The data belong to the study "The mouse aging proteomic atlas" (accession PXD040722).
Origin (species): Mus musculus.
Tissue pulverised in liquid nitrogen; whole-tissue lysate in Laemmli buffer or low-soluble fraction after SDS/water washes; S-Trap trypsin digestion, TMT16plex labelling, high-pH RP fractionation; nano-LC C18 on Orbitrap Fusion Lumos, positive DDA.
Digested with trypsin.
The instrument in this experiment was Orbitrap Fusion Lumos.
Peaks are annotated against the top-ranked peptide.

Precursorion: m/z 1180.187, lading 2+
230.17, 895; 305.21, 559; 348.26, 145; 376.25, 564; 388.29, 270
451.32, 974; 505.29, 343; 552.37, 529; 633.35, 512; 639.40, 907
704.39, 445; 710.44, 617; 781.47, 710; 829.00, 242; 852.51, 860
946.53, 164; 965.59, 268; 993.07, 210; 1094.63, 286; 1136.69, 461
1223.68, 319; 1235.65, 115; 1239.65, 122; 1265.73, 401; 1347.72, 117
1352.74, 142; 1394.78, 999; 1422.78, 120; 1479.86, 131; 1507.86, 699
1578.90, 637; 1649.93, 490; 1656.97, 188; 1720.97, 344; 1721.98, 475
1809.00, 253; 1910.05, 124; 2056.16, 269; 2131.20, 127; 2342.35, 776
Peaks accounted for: 305.21 (cleaved tag) | 348.26 (a1) | 376.25 (b1) | 451.32 (y1) | 505.29 (b2) | 552.37 (y2) | 633.35 (b3) | 639.40 (y3) | 704.39 (b4) | 710.44 (y4) | 781.47 (y5) | 852.51 (y6) | 965.59 (y7) | 1094.63 (y8) | 1136.69 (b5) | 1223.68 (y9) | 1265.73 (b6) | 1394.78 (b7) | 1479.86 (a8) | 1507.86 (b8) | 1578.90 (b9) | 1649.93 (b10) | 1720.97 (b11) | 1721.98 (b11 iso1)
Top candidate: [TMTpro]-AEQAK[TMTpro]EEIAAASTK[TMTpro]
Confidence: 99%
Alternative assignments: none in contention
Molecular formula: C84[13C]21H178N20[15N]6O33 | Intensity explained: 75% | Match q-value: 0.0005 | From protein: Triadin (Trdn, E9Q9K5) | Organism: Mus musculus